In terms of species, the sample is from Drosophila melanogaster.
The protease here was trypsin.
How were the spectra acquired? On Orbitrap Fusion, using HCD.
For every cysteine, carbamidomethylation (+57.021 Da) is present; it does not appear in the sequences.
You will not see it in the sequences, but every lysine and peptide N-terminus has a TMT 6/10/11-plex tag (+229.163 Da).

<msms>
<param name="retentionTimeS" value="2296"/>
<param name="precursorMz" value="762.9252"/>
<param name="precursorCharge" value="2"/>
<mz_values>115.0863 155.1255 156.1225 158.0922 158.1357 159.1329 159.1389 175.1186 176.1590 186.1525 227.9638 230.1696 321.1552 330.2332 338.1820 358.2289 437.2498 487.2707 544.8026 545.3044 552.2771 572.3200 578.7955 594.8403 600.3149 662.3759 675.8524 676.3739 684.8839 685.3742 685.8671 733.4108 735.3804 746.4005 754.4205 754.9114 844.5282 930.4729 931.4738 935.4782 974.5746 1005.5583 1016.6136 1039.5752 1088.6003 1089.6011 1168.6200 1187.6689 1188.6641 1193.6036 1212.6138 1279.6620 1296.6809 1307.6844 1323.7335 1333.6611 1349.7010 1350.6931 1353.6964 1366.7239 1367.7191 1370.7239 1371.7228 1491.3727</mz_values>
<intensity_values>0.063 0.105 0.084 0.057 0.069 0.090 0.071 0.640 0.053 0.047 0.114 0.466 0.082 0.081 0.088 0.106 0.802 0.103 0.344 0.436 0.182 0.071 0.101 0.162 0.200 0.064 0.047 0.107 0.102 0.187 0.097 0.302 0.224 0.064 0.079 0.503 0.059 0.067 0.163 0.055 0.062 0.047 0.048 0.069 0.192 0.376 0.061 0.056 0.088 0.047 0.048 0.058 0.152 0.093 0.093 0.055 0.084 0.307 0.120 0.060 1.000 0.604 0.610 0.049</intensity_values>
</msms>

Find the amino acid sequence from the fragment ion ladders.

Charge 2+ and m/z 762.9252 put the neutral mass of the precursor at 1523.836 Da.

y-ion ladder, read starting at the C-terminus, from H2O plus a proton (19.018):
y1 175.1186: +156.1008 = R
y2 338.1820: +163.0634 = Y
y3 437.2498: +99.0678 = V
y4 552.2771: +115.0273 = D
From the end of the y ladder to the whole peptide (MH+): 972.57 = a gap, not read here

Series: b; read from: N-terminus; start: a proton (1.007):
b1 358.2289: +357.2216 = Q with the terminal +229.16
b2 487.2707: +129.0418 = E
b3 844.5282: +357.2575 = K(+229.16)
b5 1088.6003: +244.0721 = a mass that would fit D + E, or M(+15.99) + P
b6 1187.6689: +99.0686 = V
End of the b ladder to MH+ - H2O: 319.16 = a mass that would fit R + Y

The complement of y 552.2771 lies 129.05 from b 844.5282: E

The sequence assigned to this spectrum is QEKEDVYR, and its computed mass is 1523.835 Da.

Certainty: confident
Peak labels: 158.0922 is y1-NH3; 175.1186 is y1; 230.1696 is intact tag; 321.1552 is y2-NH3; 330.2332 is a1; 338.1820 is y2; 358.2289 is b1; 437.2498 is y3; 487.2707 is b2; 544.8026 is b5 2+; 545.3044 is b5 2+ iso1; 552.2771 is y4; 844.5282 is b3; 1088.6003 is b5; 1187.6689 is b6